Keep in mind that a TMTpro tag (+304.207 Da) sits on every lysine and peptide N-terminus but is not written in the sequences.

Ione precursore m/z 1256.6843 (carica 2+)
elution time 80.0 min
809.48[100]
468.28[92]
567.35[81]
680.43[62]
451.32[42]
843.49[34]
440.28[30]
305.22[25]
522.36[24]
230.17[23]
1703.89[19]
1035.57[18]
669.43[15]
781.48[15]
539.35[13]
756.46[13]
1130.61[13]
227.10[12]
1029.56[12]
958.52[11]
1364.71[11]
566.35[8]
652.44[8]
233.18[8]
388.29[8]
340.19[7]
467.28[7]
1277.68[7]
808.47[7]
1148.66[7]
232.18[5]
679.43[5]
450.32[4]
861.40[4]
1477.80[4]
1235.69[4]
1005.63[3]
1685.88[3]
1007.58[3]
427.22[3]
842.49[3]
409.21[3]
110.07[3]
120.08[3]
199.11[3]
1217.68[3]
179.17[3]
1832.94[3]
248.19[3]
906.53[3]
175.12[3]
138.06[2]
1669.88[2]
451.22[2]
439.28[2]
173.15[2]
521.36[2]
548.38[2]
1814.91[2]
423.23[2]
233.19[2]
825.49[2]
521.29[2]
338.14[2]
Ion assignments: 120.08 imm(F), 199.11 int. EP-CO, 227.10 int. EP, 305.22 intact tag, 340.19 int. LEP, 427.22 int. PEIS, 440.28 a1, 451.32 y1, 468.28 b1, 522.36 y2, 539.35 a2, 567.35 b2, 652.44 a3, 669.43 y3, 680.43 b3, 756.46 y4, 781.48 a4, 809.48 b4, 825.49 y5-H2O, 843.49 y5, 906.53 b5, 958.52 y6, 1007.58 a6, 1029.56 y7, 1035.57 b6, 1130.61 y8, 1148.66 b7, 1217.68 b8-H2O, 1235.69 b8, 1277.68 y9, 1364.71 y10, 1477.80 y11, 1669.88 b12, 1685.88 y13-H2O, 1703.89 y13, 1814.91 y14-H2O, 1832.94 y14
Suggested sequence: YVLEPEISFTADSSFAK (almost certain)
Molecular formula: C104[13C]14H180N20[15N]4O35
Intensity explained: 85%
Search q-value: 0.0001
Species: Mus musculus
Residues whose order the peaks leave open: none

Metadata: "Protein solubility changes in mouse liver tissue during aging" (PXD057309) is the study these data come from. Material from Mus musculus was analysed. The study examines how protein solubility changes in mouse liver with age, profiling soluble and insoluble (insolubilome) protein fractions. Liver tissue fractions from mice of different ages were TMT 18-plex labelled, pooled and fractionated, so each run holds all conditions. Experimental condition: run type: fraction series; material: liver; fraction: 48. The digestion used trypsin. Fragmentation by HCD; spectra measured on Orbitrap Exploris 480.